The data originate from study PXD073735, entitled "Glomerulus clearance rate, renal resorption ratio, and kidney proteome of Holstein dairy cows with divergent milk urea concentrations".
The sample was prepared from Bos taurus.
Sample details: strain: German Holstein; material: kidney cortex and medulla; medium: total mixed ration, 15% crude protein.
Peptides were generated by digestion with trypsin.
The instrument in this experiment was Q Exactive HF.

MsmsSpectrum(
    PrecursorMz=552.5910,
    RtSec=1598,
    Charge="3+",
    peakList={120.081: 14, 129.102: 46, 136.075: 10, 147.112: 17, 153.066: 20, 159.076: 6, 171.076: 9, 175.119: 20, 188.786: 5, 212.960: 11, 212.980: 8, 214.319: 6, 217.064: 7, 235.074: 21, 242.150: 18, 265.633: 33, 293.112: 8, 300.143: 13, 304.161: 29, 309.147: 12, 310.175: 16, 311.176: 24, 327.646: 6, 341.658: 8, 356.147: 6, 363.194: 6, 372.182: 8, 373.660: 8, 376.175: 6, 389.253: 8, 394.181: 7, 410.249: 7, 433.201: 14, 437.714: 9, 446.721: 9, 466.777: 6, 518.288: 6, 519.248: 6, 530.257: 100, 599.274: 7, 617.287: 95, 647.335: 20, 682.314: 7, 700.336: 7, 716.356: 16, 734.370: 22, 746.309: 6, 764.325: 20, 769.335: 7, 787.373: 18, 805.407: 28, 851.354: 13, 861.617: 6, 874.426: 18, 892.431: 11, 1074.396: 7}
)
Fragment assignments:
mz,ion
175.119,y1
304.161,y2
433.201,y3
530.257,y4
265.633,y4^2+
617.287,y5
309.147,y5^2+
764.325,y6
851.354,y7
389.253,b3
518.288,b4
647.335,b5
734.370,b6
805.407,b7
892.431,b8
446.721,b8^2+
599.274,y5-18
300.143,y5-18^2+
746.309,y6-18
373.660,y6-18^2+
716.356,b6-18
874.426,b8-18
437.714,b8-18^2+
159.076,internal SA
217.064,internal SM(+15.99)-18
235.074,internal SM(+15.99)
356.147,internal PEE
120.081,immonium F
Peptide candidates:
1. KFLEESASM(+15.99)SPEER | firm, 99%
Chemical formula: C69H110N18O27S
Calculated monoisotopic mass: 1654.7509 Da
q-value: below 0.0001
Protein's organism: Bos taurus
Precursor neutral mass: 1654.751 Da